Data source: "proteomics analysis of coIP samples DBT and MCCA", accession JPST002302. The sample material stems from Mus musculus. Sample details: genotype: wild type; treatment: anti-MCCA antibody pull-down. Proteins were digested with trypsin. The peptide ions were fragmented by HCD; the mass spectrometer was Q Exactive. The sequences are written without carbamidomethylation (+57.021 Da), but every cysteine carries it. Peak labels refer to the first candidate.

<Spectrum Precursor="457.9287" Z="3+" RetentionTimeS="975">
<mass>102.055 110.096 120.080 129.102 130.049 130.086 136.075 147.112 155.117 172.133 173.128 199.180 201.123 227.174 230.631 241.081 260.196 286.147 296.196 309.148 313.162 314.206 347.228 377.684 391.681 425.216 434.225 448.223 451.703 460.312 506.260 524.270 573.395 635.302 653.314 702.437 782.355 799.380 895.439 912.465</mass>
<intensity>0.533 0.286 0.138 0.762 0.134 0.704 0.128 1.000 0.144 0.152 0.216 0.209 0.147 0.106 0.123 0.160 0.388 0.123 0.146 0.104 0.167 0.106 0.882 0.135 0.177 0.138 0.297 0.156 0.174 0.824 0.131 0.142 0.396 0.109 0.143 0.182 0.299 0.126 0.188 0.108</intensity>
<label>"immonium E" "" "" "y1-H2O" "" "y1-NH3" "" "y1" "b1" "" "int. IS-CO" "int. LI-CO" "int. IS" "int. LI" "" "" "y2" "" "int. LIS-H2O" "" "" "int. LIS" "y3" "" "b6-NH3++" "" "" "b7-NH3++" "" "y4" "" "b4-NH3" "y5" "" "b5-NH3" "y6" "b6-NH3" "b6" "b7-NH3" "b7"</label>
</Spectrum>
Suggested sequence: [Delta:H(2)C(2)]-KKEEEELISLK 0.90
Calculated monoisotopic mass: 1370.7657 Da
Precursor error: -1.0 ppm
Explained intensity: 76%
Backbone bonds with an ion: 7 of 10
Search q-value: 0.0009
From protein: Troponin T, cardiac muscle (Tnnt2, P50752)
Taxon: Mus musculus
Neutral mass: 1370.764 Da